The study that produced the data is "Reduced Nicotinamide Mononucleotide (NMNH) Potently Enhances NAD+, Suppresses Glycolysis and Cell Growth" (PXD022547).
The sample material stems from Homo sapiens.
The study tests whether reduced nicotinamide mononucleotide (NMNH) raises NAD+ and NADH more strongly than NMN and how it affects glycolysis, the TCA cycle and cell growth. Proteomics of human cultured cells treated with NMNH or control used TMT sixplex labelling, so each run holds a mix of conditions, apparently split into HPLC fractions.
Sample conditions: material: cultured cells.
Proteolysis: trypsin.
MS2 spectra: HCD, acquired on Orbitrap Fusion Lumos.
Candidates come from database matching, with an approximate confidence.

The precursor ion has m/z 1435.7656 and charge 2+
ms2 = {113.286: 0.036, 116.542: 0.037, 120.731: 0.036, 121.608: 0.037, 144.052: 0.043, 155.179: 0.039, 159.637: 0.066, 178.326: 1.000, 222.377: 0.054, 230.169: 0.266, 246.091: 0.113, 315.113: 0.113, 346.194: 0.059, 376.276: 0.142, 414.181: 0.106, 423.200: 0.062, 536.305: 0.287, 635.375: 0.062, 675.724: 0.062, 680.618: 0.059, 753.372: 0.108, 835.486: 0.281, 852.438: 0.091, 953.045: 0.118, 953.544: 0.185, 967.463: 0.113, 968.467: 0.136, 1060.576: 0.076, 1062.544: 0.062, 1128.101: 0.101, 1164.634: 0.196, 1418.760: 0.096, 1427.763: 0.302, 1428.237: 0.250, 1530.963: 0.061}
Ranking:
- NMSVIAHVDHGK(+229.16)STLTDSLVC(+57.02)K(+229.16): 0.90
Chemical formula: C117[13C]8H210N32[15N]2O38S2
Calculated monoisotopic mass: 2869.5196 Da
Mass error: -1.0 ppm
Cleavages seen: 10 of 21
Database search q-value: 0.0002
Protein's organism: Homo sapiens
Stretches of unproven order: N1-M2, S3-A6, H10-T14, L15-D17, S18-L19
Fragment assignments: 230.169 is intact tag, 246.091 is b2, 315.113 is b3-H2O, 376.276 is y1, 414.181 is b4-H2O, 423.200 is int(AHVD), 536.305 is y2, 635.375 is y3, 753.372 is b7, 835.486 is y5, 852.438 is b8, 967.463 is b9, 968.467 is b9+i, 1128.101 is y16^2, 1164.634 is y8